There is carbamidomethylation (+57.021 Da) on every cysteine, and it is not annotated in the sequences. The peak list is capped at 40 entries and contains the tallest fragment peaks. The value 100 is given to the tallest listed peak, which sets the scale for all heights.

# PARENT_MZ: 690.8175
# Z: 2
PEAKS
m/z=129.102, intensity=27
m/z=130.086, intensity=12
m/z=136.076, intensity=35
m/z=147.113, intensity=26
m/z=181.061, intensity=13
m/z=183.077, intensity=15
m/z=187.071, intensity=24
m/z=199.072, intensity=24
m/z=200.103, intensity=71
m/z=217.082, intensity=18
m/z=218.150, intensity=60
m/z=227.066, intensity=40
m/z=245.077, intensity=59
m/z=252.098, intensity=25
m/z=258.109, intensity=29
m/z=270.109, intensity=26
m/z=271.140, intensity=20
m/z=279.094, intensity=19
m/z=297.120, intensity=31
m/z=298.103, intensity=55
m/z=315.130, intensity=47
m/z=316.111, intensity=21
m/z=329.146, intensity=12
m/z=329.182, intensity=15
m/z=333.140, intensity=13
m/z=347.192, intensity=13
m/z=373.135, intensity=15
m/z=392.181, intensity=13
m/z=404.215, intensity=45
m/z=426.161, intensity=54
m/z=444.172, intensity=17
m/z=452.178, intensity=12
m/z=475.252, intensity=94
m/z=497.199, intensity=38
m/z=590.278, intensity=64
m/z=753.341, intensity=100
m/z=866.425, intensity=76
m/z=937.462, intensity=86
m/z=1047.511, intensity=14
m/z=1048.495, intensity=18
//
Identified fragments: y1-18 (129.102), y1-17 (130.086), immonium Y (136.076), y1 (147.113), internal DA (187.071), internal AQ (200.103), a2 (217.082), y2 (218.150), b2-18 (227.066), b2 (245.077), internal AGE (258.109), internal AQA (271.140), b3-18 (298.103), internal DAQ (315.130), b3 (316.111), internal AGEA (329.146), y3-18 (329.182), y3 (347.192), internal DAGE (373.135), internal LYD (392.181), y4 (404.215), b4-18 (426.161), b4 (444.172), y5 (475.252), b5-18 (497.199), y6 (590.278), y7 (753.341), y8 (866.425), y9 (937.462), y10-18 (1047.511), y10-17 (1048.495)
Proposed peptides:
* EDAQALYDAGEAK (99%)
Modified residues: none | Formula: C58H89N15O24 | Precursor mass error: -0.0 ppm | Matched intensity: 87% | Bond coverage: 11 of 12 | Measured neutral mass: 1379.620 Da

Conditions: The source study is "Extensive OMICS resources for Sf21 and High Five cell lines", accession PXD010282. Species listed for the study: Spodoptera frugiperda and Trichoplusia ni. Recorded for this sample: strain: Sf21; material: cells; extract: tryptic peptides, high pH reversed-phase prefractionated; method: MaxQuant Andromeda peak list, HCD FTMS. Cleaved with trypsin. Fragment m/z values are singly charged equivalents where a charge could be assigned, and as recorded otherwise.